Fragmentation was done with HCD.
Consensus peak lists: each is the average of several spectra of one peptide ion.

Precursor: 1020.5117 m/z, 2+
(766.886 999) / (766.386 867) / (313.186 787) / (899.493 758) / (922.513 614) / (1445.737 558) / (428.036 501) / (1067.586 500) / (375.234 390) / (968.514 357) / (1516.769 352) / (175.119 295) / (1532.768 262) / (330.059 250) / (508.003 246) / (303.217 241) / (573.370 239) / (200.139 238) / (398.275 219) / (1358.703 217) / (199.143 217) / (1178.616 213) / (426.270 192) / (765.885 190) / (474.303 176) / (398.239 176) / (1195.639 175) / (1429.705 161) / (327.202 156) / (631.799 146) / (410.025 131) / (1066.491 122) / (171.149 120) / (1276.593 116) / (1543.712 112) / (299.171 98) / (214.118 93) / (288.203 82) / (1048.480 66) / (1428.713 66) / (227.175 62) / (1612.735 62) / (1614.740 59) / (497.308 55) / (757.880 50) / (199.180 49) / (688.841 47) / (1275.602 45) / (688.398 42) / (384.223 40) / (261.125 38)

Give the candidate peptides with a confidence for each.
1) VVNIASYQVS[+79.9663]PNDVVSIR	99%

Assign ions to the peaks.
171.149 is a2, 175.119 is y1, 199.143 is b2, 214.118 is VN internal, 288.203 is y2, 299.171 is NIA internal, 313.186 is b3, 327.202 is VNI internal, 375.234 is y3, 398.239 is VNIA internal, 398.275 is a4, 426.270 is b4, 474.303 is y4, 497.308 is b5, 573.370 is y5, 688.398 is y6, 899.493 is y8, 968.514 is y9-H3PO4, 1048.480 is y9-H2O, 1066.491 is y9, 1067.586 is y10-H3PO4, 1195.639 is y11-H3PO4, 1275.602 is y11-H2O, 1276.593 is y11-NH3, 1358.703 is y12-H3PO4, 1445.737 is y13-H3PO4, 1516.769 is y14-H3PO4, 1543.712 is y13, 1614.740 is y14

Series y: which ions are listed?
y1, y2, y3, y4, y5, y6, y8, y9, y13 and y14.

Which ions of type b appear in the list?
b2, b3, b4 and b5.